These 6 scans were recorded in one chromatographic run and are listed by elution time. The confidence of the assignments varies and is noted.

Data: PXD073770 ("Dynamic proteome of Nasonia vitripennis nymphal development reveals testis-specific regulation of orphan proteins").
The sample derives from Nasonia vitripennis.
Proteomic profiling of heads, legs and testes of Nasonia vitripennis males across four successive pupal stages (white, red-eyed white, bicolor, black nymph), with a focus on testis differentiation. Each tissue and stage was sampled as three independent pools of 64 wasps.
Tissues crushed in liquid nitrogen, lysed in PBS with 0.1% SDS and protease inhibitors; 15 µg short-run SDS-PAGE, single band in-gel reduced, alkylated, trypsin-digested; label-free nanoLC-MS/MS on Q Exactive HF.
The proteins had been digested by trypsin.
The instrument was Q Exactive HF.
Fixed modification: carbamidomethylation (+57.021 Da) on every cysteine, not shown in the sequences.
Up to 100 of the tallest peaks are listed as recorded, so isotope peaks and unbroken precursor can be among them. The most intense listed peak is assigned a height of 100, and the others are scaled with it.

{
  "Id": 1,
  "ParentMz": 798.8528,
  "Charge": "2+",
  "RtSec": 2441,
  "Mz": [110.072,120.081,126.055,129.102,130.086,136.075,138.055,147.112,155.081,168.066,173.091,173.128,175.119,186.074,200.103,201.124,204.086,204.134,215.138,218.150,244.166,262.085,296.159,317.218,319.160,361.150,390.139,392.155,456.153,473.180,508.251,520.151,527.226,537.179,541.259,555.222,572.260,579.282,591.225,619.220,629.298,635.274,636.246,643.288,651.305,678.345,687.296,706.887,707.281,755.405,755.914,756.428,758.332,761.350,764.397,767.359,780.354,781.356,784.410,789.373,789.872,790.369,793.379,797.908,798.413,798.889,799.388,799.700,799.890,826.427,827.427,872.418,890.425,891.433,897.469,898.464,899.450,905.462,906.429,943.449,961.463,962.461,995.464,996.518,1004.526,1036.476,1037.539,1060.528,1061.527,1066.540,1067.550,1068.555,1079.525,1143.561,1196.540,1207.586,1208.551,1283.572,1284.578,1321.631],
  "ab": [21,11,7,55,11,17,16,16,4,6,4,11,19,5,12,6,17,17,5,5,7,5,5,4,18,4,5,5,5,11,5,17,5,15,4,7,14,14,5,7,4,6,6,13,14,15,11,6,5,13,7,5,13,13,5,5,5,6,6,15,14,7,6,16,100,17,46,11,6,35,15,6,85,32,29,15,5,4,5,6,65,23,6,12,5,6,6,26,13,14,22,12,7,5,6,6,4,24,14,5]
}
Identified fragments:
mz,ion
147.112,y1 +K
204.134,y2 +G
319.160,y3 +D
579.282,y5 +M[Oxidation]I
678.345,y6 +V
793.379,y7 +D
890.425,y8 +P
961.463,y9 +A
1060.528,y10 +V
537.179,b5
636.246,b6 +V
707.281,b7 +A
129.102,y1-H2O
130.086,y1-NH3
826.427,y8-CH4SO
872.418,y8-H2O
897.469,y9-CH4SO
943.449,y9-H2O
520.151,b5-NH3
619.220,b6-NH3
687.296,PDVM[Oxidation]ID internal
827.427,y8-CH4SO isotope
891.433,y8 isotope
962.461,y9 isotope
1061.527,y10 isotope
Candidate sequences:
#1 AGMNM[Dioxidation]VAPDVM[Oxidation]IDGK [0.80]
#2 AGM[Dioxidation]NMVAPDVM[Oxidation]IDGK [0.10]
These differ only in where the modification sits.
Taxon: Nasonia vitripennis | Precursor neutral mass: 1595.691 Da

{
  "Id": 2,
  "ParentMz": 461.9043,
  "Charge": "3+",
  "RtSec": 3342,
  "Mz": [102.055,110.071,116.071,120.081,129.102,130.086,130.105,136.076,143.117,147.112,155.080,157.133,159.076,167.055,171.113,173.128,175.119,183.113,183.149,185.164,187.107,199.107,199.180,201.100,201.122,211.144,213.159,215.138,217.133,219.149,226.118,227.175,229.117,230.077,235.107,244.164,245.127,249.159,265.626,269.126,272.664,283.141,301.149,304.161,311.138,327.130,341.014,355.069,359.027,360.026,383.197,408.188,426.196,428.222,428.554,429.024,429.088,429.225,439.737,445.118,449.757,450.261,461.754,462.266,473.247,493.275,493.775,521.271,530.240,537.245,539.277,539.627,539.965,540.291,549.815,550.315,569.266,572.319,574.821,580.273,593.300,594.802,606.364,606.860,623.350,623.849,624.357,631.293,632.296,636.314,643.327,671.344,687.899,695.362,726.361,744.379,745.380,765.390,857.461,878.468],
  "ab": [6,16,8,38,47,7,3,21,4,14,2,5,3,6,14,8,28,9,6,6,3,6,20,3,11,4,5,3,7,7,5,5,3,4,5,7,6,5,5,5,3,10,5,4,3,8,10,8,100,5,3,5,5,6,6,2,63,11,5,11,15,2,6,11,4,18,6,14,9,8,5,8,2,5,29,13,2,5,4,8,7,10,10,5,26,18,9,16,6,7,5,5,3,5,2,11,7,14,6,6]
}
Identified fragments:
mz,ion
175.119,y1 +R
530.240,y3 +HW[Dioxidation]
265.626,y3++
631.293,y4 +T
744.379,y5 +L
857.461,y6 +L
593.300,y10++
428.222,y11+++ +P
199.107,b2 +TP
726.361,y5-H2O
171.113,a2
110.071,Imm-H
428.554,y11+++ isotope
632.296,y4 isotope
745.380,y5 isotope
Candidate sequences:
#1 TPGGDVLLTHW[Dioxidation]R [0.40]
Precursor neutral mass: 1382.691 Da

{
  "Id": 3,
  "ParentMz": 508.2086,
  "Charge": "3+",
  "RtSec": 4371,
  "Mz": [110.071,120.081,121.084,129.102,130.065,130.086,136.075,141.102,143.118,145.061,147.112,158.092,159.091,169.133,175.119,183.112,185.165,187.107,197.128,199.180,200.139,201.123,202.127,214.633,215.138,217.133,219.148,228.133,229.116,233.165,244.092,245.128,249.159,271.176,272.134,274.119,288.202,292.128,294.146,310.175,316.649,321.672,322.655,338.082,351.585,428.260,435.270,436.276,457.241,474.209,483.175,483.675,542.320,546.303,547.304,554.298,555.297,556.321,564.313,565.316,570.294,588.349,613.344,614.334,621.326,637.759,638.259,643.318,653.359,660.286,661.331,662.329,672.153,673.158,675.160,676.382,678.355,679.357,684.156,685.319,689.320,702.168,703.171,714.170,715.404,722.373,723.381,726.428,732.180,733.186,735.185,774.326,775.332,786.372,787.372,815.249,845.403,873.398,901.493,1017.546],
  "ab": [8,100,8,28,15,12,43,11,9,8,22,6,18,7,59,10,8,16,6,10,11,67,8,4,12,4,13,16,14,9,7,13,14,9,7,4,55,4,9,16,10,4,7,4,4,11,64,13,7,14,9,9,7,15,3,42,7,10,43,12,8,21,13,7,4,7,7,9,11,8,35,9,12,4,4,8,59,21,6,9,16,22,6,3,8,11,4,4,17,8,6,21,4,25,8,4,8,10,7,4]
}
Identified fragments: -
Candidate sequences: no peptide assigned
Precursor neutral mass: 1521.604 Da

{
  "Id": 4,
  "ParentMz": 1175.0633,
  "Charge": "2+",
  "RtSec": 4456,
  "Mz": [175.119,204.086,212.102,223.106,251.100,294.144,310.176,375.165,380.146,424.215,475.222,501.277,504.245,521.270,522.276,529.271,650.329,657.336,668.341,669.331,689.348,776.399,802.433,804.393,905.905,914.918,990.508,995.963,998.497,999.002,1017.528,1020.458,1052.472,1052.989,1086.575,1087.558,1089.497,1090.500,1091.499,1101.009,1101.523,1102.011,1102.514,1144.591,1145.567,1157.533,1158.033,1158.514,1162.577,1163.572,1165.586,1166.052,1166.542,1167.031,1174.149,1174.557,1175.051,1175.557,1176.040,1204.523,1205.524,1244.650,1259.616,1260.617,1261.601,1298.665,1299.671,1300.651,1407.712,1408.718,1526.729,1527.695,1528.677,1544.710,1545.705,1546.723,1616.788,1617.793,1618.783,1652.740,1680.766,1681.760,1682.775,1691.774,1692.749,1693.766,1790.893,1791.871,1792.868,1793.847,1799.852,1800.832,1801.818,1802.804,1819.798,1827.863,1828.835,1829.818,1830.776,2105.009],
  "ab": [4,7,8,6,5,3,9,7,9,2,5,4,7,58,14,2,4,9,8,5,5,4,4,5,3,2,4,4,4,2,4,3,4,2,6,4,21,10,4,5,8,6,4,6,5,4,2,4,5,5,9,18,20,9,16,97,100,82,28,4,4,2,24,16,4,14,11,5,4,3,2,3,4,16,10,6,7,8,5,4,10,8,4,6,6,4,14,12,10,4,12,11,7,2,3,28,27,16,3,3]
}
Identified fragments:
mz,ion
310.176,y2 +YK
424.215,y3 +N
521.270,y4 +P
668.341,y5 +F
1089.497,y9
1204.523,y10 +N[Deamidated]
1544.710,y13 +PSR
1691.774,y14 +F
1101.009,y19++
529.271,b5
657.336,b6 +Q
804.393,b7 +F
1144.591,b10 +PSR
1259.616,b11 +N[Deamidated]
1680.766,b15
1827.863,b16 +F
1101.523,b19++ +PNY
504.245,y4-NH3
1526.729,y13-H2O
1527.695,y13-NH3
905.905,b16-NH3++
501.277,a5
1799.852,a16
1166.052,prec-NH3++
1174.557,prec++
212.102,PN internal
223.106,SY-CO internal
251.100,SY internal
375.165,PNY internal
522.276,y4 isotope
1090.500,y9 isotope
1091.499,y9 2nd isotope
1175.051,prec++ isotope
1175.557,prec++ 2nd isotope
1205.524,y10 isotope
1260.617,b11 isotope
1545.705,y13 isotope
1681.760,b15 isotope
1682.775,b15 2nd isotope
Candidate sequences:
#1 FPNGLQFPSRN[Deamidated]GNSYFPNYK via the M+1 peak [0.90]
Taxon: Nasonia vitripennis | Precursor neutral mass: 2348.112 Da (M+1 peak) | Residues the ladder does not order: P2-L5, P8-R10, G12-Y15

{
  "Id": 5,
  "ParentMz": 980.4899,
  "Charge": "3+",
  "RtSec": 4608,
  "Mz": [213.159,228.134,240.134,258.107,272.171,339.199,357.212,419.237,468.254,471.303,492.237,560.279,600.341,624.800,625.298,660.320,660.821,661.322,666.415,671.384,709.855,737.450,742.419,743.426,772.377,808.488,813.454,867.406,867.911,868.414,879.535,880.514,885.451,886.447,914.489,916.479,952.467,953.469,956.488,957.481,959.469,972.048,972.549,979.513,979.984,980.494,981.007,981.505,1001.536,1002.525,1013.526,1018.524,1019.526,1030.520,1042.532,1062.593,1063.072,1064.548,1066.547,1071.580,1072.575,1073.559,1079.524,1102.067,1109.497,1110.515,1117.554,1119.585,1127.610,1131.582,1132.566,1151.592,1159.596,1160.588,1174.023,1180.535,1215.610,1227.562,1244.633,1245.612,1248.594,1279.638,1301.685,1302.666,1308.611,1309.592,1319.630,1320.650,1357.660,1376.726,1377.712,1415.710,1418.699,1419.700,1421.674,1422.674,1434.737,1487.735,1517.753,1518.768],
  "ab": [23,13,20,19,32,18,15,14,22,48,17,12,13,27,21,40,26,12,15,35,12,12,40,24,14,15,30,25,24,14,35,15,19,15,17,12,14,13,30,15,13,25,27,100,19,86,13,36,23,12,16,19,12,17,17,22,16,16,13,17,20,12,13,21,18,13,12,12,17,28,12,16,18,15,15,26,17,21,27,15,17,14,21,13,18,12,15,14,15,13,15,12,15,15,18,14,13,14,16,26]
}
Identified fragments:
mz,ion
272.171,y2 +PR
419.237,y3 +F
1109.497,y9
1180.535,y10 +A
1308.611,y11 +Q
1421.674,y12 +L
772.377,b8
885.451,b9 +I
956.488,b10 +A
560.279,b11++ +Y
1248.594,b12 +E
624.800,b12++
1319.630,b13 +A
660.320,b13++
1418.699,b14 +V
709.855,b14++
1517.753,b15 +V
1132.566,y20-NH3++
625.298,b12++ isotope
660.821,b13++ isotope
661.322,b13++ 2nd isotope
886.447,b9 isotope
1419.700,b14 isotope
1422.674,y12 isotope
1518.768,b15 isotope
Candidate sequences:
#1 RGASASQNIAYEAVVLQANNM[Oxidation]DLSFPR via the M+1 peak [0.99]
Taxon: Nasonia vitripennis | Precursor neutral mass: 2938.448 Da (M+1 peak) | Residues the ladder does not order: R1-N8, N19-S24, P26-R27

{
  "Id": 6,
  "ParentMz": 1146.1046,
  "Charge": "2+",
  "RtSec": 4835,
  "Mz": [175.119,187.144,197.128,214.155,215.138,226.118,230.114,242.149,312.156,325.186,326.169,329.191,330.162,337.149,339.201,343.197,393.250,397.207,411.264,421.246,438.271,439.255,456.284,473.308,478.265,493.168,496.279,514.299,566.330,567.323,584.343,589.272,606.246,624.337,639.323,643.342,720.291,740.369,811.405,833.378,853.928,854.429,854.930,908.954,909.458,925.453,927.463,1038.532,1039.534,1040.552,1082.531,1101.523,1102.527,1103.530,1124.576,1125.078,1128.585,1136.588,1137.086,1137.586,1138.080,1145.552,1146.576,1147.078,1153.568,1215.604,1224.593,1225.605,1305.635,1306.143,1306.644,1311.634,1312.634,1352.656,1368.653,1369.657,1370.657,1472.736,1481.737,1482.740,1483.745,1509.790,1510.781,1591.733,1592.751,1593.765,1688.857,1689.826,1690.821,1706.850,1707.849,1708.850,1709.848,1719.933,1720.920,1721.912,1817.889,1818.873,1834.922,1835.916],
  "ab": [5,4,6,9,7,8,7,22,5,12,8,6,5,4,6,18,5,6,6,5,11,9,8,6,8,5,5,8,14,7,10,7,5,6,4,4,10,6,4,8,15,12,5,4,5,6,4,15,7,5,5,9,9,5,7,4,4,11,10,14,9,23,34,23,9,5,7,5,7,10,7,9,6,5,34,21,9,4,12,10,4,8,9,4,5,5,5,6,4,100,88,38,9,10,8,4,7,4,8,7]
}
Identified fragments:
mz,ion
175.119,y1 +R
329.191,y3 +GP
639.323,y5 +FY
740.369,y6 +T
811.405,y7 +A
925.453,y8 +N
1038.532,y9 +L
1153.568,y10 +D
1224.593,y11 +A
1311.634,y12 +S
1368.653,y13 +G
1481.737,y14 +L
1706.850,y16 +PQ
853.928,y16++
1834.922,y17 +Q
242.149,b2 +QL
343.197,b3 +T
456.284,b4 +L
584.343,b5 +Q
1688.857,y16-H2O
1689.826,y16-NH3
1817.889,y17-NH3
908.954,y17-H2O++
909.458,y17-NH3++
325.186,b3-H2O
326.169,b3-NH3
438.271,b4-H2O
439.255,b4-NH3
566.330,b5-H2O
567.323,b5-NH3
214.155,a2
1136.588,prec-H2O++
187.144,LT-CO internal
197.128,LT-H2O internal
215.138,LT internal
226.118,QP internal
339.201,LQP internal
854.429,y16++ isotope
854.930,y16++ 2nd isotope
1039.534,y9 isotope
1137.086,prec-H2O++ isotope
1137.586,prec-H2O++ 2nd isotope
1138.080,prec-H2O++ 3rd isotope
1225.605,y11 isotope
1312.634,y12 isotope
1369.657,y13 isotope
1370.657,y13 2nd isotope
1482.740,y14 isotope
1483.745,y14 2nd isotope
1690.821,y16-NH3 isotope
1707.849,y16 isotope
1708.850,y16 2nd isotope
1709.848,y16 3rd isotope
1835.916,y17 isotope
Candidate sequences:
#1 QLTLQPQLGSADLNATFYGPR via the M+1 peak [0.99]
Taxon: Nasonia vitripennis | Precursor neutral mass: 2290.195 Da (M+1 peak) | Residues the ladder does not order: Q1-L2, P6-Q7, F17-Y18, G19-P20